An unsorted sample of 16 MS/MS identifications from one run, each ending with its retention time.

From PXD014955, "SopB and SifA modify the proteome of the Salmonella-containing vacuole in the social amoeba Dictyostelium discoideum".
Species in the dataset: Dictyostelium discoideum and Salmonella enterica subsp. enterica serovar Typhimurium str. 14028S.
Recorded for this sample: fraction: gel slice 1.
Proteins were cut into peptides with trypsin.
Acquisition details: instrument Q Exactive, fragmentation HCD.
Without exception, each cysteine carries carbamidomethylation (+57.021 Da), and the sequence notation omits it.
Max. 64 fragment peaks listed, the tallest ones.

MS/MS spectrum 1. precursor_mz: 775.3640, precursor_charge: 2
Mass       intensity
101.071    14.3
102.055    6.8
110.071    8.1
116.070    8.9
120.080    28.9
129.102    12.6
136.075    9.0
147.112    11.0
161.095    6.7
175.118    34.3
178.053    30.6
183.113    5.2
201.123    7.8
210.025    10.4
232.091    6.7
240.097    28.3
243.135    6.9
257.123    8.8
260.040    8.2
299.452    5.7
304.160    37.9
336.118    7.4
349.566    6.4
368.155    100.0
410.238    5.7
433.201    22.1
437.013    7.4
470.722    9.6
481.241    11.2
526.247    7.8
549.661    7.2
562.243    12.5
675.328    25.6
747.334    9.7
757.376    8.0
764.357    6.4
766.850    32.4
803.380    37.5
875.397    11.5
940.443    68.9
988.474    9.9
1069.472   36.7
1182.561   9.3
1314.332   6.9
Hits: {"[-17.0265]-QQQLEHQLEEER": "99%"}
Ions assigned: 368.155 -> b3, 940.443 -> y7, 304.160 -> y2, 803.380 -> y6, 1069.472 -> y8, 175.118 -> y1, 766.850 -> parent-17^2+, 240.097 -> b2, 675.328 -> y5, 433.201 -> y3, 101.071 -> Q immonium, 562.243 -> y4, 875.397 -> b7, 481.241 -> b4, 988.474 -> b8, 747.334 -> b6, 470.722 -> y7^2+, 1182.561 -> y9, 257.123 -> internal-QQ, 110.071 -> H immonium, 526.247 -> y8-18^2+, 243.135 -> internal-LE, 102.055 -> E immonium
Retention time: 12.6 min

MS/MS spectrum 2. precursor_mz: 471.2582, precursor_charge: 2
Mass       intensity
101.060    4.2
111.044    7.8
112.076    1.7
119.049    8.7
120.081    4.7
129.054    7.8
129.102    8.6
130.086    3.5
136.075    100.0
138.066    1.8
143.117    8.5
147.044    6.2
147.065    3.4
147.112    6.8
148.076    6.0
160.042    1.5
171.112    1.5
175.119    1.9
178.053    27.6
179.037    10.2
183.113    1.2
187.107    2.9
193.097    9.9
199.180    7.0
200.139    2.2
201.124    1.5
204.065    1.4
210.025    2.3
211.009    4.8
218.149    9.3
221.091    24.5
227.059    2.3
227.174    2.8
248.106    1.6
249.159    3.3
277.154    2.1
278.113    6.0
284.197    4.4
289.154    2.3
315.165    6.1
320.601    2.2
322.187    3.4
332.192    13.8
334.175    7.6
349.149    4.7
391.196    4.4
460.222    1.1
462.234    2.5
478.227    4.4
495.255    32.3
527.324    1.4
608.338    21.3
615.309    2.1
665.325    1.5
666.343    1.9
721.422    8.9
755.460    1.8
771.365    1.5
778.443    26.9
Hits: {"YGLIYNAK": "99%"}
Ions assigned: 136.075 -> Y immonium, 495.255 -> y4, 778.443 -> y7, 221.091 -> b2, 608.338 -> y5, 332.192 -> y3, 193.097 -> a2, 218.149 -> y2, 721.422 -> y6, 129.102 -> y1-18, 143.117 -> internal-GL-28, 334.175 -> b3, 199.180 -> internal-LI-28, 147.112 -> y1, 315.165 -> y3-17, 278.113 -> internal-YN, 349.149 -> internal-YNA, 284.197 -> internal-GLI, 478.227 -> y4-17, 391.196 -> internal-IYN, 130.086 -> y1-17, 249.159 -> internal-IY-28, 227.174 -> internal-LI, 462.234 -> internal-IYNA, 200.139 -> y2-18, 277.154 -> internal-IY, 171.112 -> internal-GL, 201.124 -> y2-17
Retention time: 10.7 min

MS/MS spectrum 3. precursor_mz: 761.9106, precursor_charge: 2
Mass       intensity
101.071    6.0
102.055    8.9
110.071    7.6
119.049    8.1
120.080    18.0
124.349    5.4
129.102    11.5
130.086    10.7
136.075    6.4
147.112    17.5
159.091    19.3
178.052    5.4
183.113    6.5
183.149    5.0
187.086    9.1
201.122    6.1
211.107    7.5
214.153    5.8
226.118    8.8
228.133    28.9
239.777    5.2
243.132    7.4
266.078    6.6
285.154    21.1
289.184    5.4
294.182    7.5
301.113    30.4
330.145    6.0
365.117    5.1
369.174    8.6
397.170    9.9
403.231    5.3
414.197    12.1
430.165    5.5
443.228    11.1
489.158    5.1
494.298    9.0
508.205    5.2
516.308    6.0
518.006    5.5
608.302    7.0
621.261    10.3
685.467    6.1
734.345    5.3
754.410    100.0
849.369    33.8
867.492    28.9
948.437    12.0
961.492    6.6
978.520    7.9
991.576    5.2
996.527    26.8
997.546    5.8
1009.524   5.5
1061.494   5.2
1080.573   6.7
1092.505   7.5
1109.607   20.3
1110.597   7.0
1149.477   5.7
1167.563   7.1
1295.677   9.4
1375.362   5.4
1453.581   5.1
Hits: {"INGEIEIPYSLFK": "99%"}
Ions assigned: 754.410 -> y6, 301.113 -> internal-NGE, 228.133 -> b2, 867.492 -> y7, 996.527 -> y8, 285.154 -> b3, 1109.607 -> y9, 120.080 -> F immonium, 147.112 -> y1, 414.197 -> b4, 129.102 -> y1-18, 130.086 -> y1-17, 397.170 -> b4-17, 1295.677 -> y11, 494.298 -> y4, 102.055 -> E immonium, 978.520 -> y8-18, 211.107 -> b2-17, 294.182 -> y2, 243.132 -> internal-EI, 608.302 -> internal-PYSLF, 183.113 -> internal-SL-18, 136.075 -> Y immonium, 201.122 -> internal-SL
Retention time: 20.2 min

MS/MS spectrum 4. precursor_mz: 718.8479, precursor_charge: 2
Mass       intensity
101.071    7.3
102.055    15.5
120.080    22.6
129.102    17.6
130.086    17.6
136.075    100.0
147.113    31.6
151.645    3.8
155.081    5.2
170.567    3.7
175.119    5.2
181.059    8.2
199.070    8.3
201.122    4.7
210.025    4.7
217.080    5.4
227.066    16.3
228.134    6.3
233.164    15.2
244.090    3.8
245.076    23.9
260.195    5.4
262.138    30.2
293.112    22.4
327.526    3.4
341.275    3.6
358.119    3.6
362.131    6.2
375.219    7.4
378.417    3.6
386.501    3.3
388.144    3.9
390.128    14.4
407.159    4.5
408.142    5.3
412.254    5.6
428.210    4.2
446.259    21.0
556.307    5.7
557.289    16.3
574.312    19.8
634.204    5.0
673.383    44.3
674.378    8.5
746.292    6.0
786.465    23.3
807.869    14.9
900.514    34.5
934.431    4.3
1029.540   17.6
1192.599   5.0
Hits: {"EDYENLVQAIDK": "99%"}
Ions assigned: 136.075 -> Y immonium, 673.383 -> y6, 900.514 -> y8, 147.113 -> y1, 262.138 -> y2, 245.076 -> b2, 786.465 -> y7, 293.112 -> internal-YE, 446.259 -> y4, 574.312 -> y5, 130.086 -> y1-17, 1029.540 -> y9, 129.102 -> y1-18, 227.066 -> b2-18, 557.289 -> y5-17, 102.055 -> a1, 390.128 -> b3-18, 375.219 -> y3, 101.071 -> Q immonium, 228.134 -> internal-NL, 746.292 -> b6-18, 556.307 -> y5-18, 412.254 -> internal-LVQA, 217.080 -> a2, 408.142 -> b3, 1192.599 -> y10, 634.204 -> b5-17, 428.210 -> internal-QAID, 244.090 -> internal-EN
Retention time: 16.5 min

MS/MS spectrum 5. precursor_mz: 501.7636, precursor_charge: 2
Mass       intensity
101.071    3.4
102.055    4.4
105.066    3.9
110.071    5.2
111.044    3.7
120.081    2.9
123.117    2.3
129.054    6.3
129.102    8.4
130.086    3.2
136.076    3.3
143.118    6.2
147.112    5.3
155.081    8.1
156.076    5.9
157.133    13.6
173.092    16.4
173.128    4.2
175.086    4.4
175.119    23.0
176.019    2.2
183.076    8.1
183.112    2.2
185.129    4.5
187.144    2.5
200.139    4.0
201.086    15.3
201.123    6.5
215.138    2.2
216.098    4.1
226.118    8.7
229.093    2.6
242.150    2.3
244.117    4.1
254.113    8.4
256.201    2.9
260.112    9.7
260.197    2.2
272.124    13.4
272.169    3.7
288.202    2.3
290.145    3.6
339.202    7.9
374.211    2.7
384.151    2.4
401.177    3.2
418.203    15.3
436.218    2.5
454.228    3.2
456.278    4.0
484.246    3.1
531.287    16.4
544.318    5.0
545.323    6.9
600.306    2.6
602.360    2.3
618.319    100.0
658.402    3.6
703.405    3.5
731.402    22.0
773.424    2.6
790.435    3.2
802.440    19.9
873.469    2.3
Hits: {"EAAISIQDR": "99%"}
Ions assigned: 618.319 -> y5, 175.119 -> y1, 731.402 -> y6, 802.440 -> y7, 531.287 -> y4, 173.092 -> a2, 418.203 -> y3, 201.086 -> b2, 157.133 -> internal-AI-28, 272.124 -> b3, 254.113 -> b3-18, 183.076 -> b2-18, 201.123 -> internal-IS, 185.129 -> internal-AI, 102.055 -> a1, 173.128 -> internal-IS-28, 290.145 -> y2, 101.071 -> Q immonium, 454.228 -> b5-18, 401.177 -> y3-17, 600.306 -> y5-18, 242.150 -> internal-IQ, 873.469 -> y8, 183.112 -> internal-IS-18
Retention time: 8.2 min

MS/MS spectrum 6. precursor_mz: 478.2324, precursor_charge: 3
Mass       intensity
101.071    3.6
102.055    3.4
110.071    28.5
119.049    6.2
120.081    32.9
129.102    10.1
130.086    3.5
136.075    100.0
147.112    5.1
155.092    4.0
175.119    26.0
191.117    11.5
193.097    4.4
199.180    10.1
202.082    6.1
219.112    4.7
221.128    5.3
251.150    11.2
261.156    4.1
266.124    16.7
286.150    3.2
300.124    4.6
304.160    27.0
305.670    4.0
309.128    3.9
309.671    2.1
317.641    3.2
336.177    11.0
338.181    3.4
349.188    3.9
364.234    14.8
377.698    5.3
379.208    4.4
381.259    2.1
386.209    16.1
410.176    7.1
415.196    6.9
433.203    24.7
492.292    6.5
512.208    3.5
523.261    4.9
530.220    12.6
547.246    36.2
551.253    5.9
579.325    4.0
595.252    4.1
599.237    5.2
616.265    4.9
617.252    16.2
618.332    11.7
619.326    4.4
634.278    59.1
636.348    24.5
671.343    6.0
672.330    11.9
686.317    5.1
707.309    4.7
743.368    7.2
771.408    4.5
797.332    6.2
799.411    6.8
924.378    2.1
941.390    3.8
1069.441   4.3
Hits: {"IIHQSGYSNEER": "99%"}
Ions assigned: 136.075 -> Y immonium, 634.278 -> y5, 547.246 -> y4, 110.071 -> H immonium, 304.160 -> y2, 175.119 -> y1, 433.203 -> y3, 636.348 -> b6, 266.124 -> internal-HQ, 617.252 -> y5-17, 364.234 -> b3, 530.220 -> y4-17, 618.332 -> b6-18, 251.150 -> internal-IH, 199.180 -> a2, 410.176 -> internal-HQSG, 415.196 -> y3-18, 799.411 -> b7, 492.292 -> b4, 797.332 -> y6, 202.082 -> internal-SN, 616.265 -> y5-18, 771.408 -> a7, 619.326 -> b6-17, 379.208 -> internal-IHQ, 1069.441 -> y9, 595.252 -> y10-17^2+, 579.325 -> b5, 309.128 -> y5-17^2+, 941.390 -> y8, 101.071 -> Q immonium, 102.055 -> E immonium, 317.641 -> y5^2+, 286.150 -> y2-18, 924.378 -> y8-17, 309.671 -> b6-18^2+
Retention time: 5.1 min

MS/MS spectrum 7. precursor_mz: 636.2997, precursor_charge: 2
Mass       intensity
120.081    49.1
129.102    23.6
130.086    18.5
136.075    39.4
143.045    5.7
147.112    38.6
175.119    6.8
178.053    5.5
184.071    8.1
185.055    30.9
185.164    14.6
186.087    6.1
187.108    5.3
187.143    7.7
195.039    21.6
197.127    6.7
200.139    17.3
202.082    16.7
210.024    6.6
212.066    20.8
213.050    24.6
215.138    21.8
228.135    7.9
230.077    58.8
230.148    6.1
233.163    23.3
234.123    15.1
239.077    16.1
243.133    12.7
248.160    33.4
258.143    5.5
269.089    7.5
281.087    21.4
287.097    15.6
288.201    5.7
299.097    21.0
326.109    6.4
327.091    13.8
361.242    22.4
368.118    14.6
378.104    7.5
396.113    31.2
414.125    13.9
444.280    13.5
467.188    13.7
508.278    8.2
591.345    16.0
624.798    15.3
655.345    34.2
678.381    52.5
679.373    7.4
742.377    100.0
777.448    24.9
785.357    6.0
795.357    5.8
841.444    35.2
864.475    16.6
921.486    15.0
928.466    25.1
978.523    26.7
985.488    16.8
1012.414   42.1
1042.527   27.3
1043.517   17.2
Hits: {"DNGGSVSFM[+15.9949]LTK": "99%"}
Ions assigned: 742.377 -> y6, 230.077 -> b2, 678.381 -> y6-64, 120.081 -> F immonium, 147.112 -> y1, 841.444 -> y7, 655.345 -> y5, 248.160 -> y2, 1042.527 -> y10, 978.523 -> y10-64, 928.466 -> y8, 777.448 -> y7-64, 213.050 -> b2-17, 129.102 -> y1-18, 361.242 -> y3, 215.138 -> internal-LT, 212.066 -> b2-18, 130.086 -> y1-17, 985.488 -> y9, 202.082 -> a2, 864.475 -> y8-64, 591.345 -> y5-64, 287.097 -> b3, 414.125 -> b5-17, 327.091 -> b4-17, 444.280 -> y4-64, 508.278 -> y4, 187.143 -> internal-LT-28, 269.089 -> b3-18, 197.127 -> internal-LT-18, 326.109 -> b4-18, 230.148 -> y2-18, 187.108 -> internal-SV
Retention time: 12.4 min

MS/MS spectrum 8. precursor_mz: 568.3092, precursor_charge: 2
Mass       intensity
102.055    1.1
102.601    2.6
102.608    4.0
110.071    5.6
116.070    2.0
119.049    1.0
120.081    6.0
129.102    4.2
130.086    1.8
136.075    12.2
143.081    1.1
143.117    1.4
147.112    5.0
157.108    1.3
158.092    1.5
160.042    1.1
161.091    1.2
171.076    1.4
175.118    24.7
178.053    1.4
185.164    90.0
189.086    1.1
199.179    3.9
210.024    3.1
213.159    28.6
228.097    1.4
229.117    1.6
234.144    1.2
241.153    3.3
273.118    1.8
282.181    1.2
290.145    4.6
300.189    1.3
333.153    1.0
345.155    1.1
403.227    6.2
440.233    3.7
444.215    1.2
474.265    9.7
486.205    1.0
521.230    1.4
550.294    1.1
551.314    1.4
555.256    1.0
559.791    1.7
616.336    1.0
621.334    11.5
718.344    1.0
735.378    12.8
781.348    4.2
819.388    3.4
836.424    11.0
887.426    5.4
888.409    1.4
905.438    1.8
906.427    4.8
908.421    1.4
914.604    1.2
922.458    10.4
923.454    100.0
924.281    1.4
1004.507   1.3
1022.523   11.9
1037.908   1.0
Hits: {"IVSTNFAIDR": "99%"}
Ions assigned: 923.454 -> y8, 185.164 -> a2, 213.159 -> b2, 175.118 -> y1, 735.378 -> y6, 1022.523 -> y9, 621.334 -> y5, 836.424 -> y7, 474.265 -> y4, 403.227 -> y3, 120.081 -> F immonium, 906.427 -> y8-17, 290.145 -> y2, 905.438 -> y8-18, 273.118 -> y2-17, 559.791 -> parent-17^2+, 229.117 -> internal-ID, 158.092 -> y1-17, 171.076 -> internal-ST-18, 1004.507 -> y9-18, 300.189 -> b3, 157.108 -> y1-18, 282.181 -> b3-18, 161.091 -> internal-ST-28, 189.086 -> internal-ST, 333.153 -> internal-NFA, 718.344 -> y6-17
Retention time: 11.9 min

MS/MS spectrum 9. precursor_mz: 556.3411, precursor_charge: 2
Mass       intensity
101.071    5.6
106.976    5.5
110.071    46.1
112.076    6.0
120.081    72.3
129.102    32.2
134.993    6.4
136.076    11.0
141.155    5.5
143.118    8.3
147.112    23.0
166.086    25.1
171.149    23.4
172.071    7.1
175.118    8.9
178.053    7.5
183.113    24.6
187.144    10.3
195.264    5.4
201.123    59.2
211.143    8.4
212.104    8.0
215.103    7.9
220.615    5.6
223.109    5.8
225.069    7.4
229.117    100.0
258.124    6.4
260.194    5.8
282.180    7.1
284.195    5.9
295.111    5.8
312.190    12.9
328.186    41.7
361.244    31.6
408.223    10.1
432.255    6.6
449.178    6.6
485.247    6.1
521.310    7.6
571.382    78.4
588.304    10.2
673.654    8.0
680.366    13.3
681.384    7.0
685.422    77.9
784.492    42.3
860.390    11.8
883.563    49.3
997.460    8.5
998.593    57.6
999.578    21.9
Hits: {"IDVVNPLTIK": "99%"}
Ions assigned: 229.117 -> b2, 571.382 -> y5, 685.422 -> y6, 201.123 -> a2, 998.593 -> y9, 883.563 -> y8, 784.492 -> y7, 328.186 -> b3, 129.102 -> y1-18, 361.244 -> y3, 147.112 -> y1, 312.190 -> internal-PLT, 211.143 -> internal-PL, 212.104 -> internal-NP, 215.103 -> internal-DV, 260.194 -> y2
Retention time: 15.7 min

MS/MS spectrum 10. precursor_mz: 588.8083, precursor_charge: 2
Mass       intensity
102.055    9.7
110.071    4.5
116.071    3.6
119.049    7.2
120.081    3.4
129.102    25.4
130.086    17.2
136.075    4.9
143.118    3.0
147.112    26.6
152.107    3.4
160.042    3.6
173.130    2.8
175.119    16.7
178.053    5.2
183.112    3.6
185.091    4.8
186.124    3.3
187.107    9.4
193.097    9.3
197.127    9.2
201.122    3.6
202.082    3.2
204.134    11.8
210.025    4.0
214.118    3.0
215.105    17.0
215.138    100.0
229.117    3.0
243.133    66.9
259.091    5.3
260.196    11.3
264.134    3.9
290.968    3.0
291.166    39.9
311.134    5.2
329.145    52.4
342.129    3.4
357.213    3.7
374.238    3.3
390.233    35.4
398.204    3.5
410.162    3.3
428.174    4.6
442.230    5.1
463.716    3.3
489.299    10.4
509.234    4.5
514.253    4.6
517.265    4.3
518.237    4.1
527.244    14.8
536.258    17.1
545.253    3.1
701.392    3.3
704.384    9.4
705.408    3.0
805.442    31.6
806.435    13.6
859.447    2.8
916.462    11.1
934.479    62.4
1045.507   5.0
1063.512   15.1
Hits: {"LEETNTVVSGK": "99%"}
Ions assigned: 215.138 -> a2, 243.133 -> b2, 934.479 -> y9, 291.166 -> y3, 390.233 -> y4, 805.442 -> y8, 147.112 -> y1, 129.102 -> y1-18, 130.086 -> y1-17, 1063.512 -> y10, 204.134 -> y2, 916.462 -> y9-18, 489.299 -> y5, 102.055 -> E immonium, 187.107 -> y2-17, 704.384 -> y7, 259.091 -> internal-EE, 1045.507 -> y10-18, 183.112 -> internal-TV-18, 201.122 -> internal-TV, 186.124 -> y2-18, 173.130 -> internal-TV-28
Retention time: 6.9 min

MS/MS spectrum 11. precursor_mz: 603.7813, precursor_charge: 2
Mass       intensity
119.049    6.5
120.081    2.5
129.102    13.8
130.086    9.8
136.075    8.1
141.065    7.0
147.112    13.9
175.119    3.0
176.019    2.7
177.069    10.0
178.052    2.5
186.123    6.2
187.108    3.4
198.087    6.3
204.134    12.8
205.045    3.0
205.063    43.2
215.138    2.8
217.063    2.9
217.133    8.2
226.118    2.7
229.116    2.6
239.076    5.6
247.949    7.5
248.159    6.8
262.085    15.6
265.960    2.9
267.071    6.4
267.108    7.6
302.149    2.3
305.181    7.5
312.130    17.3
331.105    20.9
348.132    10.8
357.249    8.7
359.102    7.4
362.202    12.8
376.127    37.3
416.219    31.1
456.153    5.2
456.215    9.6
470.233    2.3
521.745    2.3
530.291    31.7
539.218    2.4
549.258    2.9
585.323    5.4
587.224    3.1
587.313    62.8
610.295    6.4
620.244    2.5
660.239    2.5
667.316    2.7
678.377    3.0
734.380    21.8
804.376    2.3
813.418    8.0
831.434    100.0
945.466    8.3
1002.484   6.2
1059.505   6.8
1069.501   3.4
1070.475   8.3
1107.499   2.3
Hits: {"M[+15.9949]GGNPFGPAGTGK": "99%"}
Ions assigned: 831.434 -> y9, 587.313 -> y7, 205.063 -> b2, 376.127 -> b4, 530.291 -> y6, 416.219 -> y9^2+, 734.380 -> y8, 312.130 -> b4-64, 262.085 -> b3, 147.112 -> y1, 129.102 -> y1-18, 204.134 -> y2, 362.202 -> y4, 348.132 -> a4, 177.069 -> a2, 130.086 -> y1-17, 813.418 -> y9-18, 305.181 -> y3, 359.102 -> b4-17, 141.065 -> b2-64, 198.087 -> b3-64, 186.123 -> y2-18, 456.153 -> b5-17, 187.108 -> y2-17, 226.118 -> internal-GPA, 620.244 -> b6, 120.081 -> F immonium, 660.239 -> b7-17, 521.745 -> y12-17^2+, 302.149 -> internal-PFG
Retention time: 8.1 min

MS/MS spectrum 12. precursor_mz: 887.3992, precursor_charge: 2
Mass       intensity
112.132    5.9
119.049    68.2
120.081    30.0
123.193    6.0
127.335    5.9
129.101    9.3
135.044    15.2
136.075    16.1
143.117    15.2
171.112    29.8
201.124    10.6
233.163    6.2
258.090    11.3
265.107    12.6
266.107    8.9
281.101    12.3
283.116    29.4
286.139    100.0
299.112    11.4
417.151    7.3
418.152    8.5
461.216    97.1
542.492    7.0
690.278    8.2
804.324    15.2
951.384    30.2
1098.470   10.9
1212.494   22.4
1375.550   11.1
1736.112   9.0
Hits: {"AVDLYNFFNNDPCGK": "99%"}
Ions assigned: 286.139 -> b3, 461.216 -> y4, 951.384 -> y8, 120.081 -> F immonium, 171.112 -> b2, 1212.494 -> y10, 136.075 -> Y immonium, 804.324 -> y7, 143.117 -> a2, 258.090 -> internal-PC, 1375.550 -> y11, 1098.470 -> y9, 129.101 -> y1-18, 690.278 -> y6
Retention time: 19.3 min

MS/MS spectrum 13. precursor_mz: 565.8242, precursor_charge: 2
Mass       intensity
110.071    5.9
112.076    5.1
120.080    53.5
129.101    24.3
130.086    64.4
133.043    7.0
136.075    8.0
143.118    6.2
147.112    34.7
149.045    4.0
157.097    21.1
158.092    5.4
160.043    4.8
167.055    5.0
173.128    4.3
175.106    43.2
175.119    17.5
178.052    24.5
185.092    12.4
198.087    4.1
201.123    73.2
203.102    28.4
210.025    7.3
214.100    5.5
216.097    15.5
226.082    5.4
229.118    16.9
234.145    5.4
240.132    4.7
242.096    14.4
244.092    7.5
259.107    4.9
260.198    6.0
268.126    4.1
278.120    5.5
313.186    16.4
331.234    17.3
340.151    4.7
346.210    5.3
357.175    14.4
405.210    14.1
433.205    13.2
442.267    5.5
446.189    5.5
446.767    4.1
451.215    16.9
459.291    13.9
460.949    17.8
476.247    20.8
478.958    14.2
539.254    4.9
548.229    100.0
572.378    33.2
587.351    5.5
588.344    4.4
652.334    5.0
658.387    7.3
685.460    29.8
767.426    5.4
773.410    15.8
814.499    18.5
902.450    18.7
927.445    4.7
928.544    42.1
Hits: {"TTNEILQAIK": "99%"}
Ions assigned: 130.086 -> y1-17, 175.106 -> a2, 928.544 -> y8, 147.112 -> y1, 572.378 -> y5, 685.460 -> y6, 203.102 -> b2, 129.101 -> y1-18, 814.499 -> y7, 331.234 -> y3, 313.186 -> internal-LQA, 357.175 -> internal-NEI, 459.291 -> y4, 185.092 -> b2-18, 260.198 -> y2, 442.267 -> y4-17, 446.189 -> b4
Retention time: 12.9 min

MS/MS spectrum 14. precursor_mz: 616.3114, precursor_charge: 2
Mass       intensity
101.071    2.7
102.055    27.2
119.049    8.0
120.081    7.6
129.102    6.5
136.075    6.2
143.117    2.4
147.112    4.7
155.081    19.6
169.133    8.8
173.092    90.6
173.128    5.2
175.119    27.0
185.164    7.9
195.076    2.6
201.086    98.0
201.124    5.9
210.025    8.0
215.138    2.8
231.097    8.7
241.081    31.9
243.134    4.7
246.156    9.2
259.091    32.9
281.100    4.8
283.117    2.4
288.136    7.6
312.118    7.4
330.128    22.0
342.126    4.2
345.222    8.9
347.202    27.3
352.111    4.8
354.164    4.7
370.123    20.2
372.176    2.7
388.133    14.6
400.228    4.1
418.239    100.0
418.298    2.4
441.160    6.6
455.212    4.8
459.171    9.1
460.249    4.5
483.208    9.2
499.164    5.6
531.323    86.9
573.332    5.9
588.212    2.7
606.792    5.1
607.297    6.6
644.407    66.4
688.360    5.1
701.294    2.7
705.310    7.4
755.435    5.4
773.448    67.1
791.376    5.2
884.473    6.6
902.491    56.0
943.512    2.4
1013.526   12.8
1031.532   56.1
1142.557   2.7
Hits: {"AEEEELIATAR": "99%"}
Ions assigned: 418.239 -> y4, 201.086 -> b2, 173.092 -> a2, 531.323 -> y5, 773.448 -> y7, 644.407 -> y6, 1031.532 -> y9, 902.491 -> y8, 259.091 -> internal-EE, 241.081 -> internal-EE-18, 347.202 -> y3, 102.055 -> E immonium, 175.119 -> y1, 330.128 -> b3, 370.123 -> internal-EEE-18, 388.133 -> internal-EEE, 1013.526 -> y9-18, 246.156 -> y2, 459.171 -> b4, 231.097 -> internal-EE-28, 312.118 -> b3-18, 884.473 -> y8-18, 441.160 -> b4-18, 755.435 -> y7-18, 354.164 -> internal-EEL-18, 243.134 -> internal-EL, 400.228 -> y4-18, 215.138 -> internal-EL-28, 701.294 -> b6, 588.212 -> b5, 372.176 -> internal-EEL, 1142.557 -> y10-18
Retention time: 10.6 min

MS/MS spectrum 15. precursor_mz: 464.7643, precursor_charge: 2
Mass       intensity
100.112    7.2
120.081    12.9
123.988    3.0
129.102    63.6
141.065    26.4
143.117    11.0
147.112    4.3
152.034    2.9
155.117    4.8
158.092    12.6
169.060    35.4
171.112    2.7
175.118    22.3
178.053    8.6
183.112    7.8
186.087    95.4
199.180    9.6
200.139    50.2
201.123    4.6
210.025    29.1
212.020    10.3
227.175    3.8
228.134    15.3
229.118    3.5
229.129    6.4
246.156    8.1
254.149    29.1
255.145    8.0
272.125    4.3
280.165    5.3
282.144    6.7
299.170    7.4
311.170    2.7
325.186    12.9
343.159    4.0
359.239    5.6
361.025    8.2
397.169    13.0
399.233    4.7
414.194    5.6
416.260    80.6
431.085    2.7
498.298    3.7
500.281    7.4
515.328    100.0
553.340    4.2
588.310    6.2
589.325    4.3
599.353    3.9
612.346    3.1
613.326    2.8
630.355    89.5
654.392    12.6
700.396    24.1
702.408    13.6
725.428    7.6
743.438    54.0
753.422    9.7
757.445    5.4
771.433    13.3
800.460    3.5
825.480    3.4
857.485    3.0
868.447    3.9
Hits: {"ANLDVGLAR": "99%"}
Ions assigned: 515.328 -> y5, 186.087 -> b2, 630.355 -> y6, 416.260 -> y4, 743.438 -> y7, 200.139 -> internal-NL-28, 169.060 -> b2-17, 175.118 -> y1, 228.134 -> internal-NL, 397.169 -> b4-17, 158.092 -> a2, 143.117 -> internal-GL-28, 246.156 -> y2, 725.428 -> y7-18, 299.170 -> b3, 282.144 -> b3-17, 229.129 -> y2-17, 359.239 -> y3, 414.194 -> b4, 399.233 -> y4-17, 201.123 -> internal-LD-28, 272.125 -> internal-DVG, 343.159 -> internal-NLD, 498.298 -> y5-17, 229.118 -> internal-LD, 612.346 -> y6-18, 857.485 -> y8, 613.326 -> y6-17, 171.112 -> internal-GL
Retention time: 10.3 min

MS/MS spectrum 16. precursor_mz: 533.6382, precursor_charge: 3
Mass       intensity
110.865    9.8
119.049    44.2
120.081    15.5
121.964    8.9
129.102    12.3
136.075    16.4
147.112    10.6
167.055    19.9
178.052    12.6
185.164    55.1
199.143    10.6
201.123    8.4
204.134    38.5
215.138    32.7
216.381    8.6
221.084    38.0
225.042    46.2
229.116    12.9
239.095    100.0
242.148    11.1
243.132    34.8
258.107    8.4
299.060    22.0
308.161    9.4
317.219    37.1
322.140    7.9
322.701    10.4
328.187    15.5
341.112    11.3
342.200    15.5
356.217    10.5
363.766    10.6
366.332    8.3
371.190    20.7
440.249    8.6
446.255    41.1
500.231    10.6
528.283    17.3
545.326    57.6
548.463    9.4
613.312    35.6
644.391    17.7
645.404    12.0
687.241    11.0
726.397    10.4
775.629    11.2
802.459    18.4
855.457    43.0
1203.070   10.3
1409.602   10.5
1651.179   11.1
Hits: {"IEQLELASAVVELGK": "99%"}
Ions assigned: 545.326 -> y5, 446.255 -> y4, 204.134 -> y2, 317.219 -> y3, 613.312 -> b5, 243.132 -> b2, 215.138 -> a2, 371.190 -> b3, 802.459 -> y8, 644.391 -> y6, 328.187 -> internal-VVE, 342.200 -> internal-VEL, 129.102 -> y1-18, 147.112 -> y1, 500.231 -> internal-EQLE, 356.217 -> internal-LEL, 322.701 -> y6^2+, 726.397 -> b6
Retention time: 19.4 min